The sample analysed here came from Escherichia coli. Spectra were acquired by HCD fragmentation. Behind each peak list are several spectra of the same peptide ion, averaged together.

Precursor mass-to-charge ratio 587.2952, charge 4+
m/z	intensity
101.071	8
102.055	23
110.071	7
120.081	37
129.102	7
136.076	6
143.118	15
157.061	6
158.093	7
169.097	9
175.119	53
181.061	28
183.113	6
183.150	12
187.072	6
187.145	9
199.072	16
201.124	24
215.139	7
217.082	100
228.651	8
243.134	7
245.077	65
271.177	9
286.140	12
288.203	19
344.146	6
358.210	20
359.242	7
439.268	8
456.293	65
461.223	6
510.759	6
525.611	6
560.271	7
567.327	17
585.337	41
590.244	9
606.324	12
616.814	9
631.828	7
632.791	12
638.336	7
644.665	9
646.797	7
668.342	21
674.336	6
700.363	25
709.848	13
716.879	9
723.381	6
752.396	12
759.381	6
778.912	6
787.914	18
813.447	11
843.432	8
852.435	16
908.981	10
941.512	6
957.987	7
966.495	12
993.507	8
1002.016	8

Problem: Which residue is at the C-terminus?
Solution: The residue is arginine (R).

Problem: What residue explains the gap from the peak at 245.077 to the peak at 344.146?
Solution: The two peaks differ by 99.069; this matches valine (V), residue mass 99.068.

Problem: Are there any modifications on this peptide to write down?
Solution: Yes, the following: a potassium ion in place of a proton on E7.

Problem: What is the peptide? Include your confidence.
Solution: {"DEVADLEAAGIGIIQIDEPALR and a potassium ion in place of a proton (+37.956 Da), position not fixed by the fragments": "99%"}

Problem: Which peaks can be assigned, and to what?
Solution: imm. Q = 101.07, imm. E = 102.06, y1-NH3 = 158.09, int. PA = 169.10, y1 = 175.12, int. AD = 187.07, a2 = 217.08, y4 2+ = 228.65, b2 = 245.08, y2-NH3 = 271.18, int. VAD = 286.14, y2 = 288.20, b3 = 344.15, y3 = 359.24, y4-NH3 = 439.27, y4 = 456.29, y5-H2O = 567.33, y5 = 585.34, y6 = 700.36, y7 = 813.45, y16-H2O 2+ = 843.43, y16 2+ = 852.44, y17 2+ = 908.98, y8 = 941.51, y18-NH3 2+ = 957.99, y18 2+ = 966.50, y19-NH3 2+ = 993.51, y19 2+ = 1002.02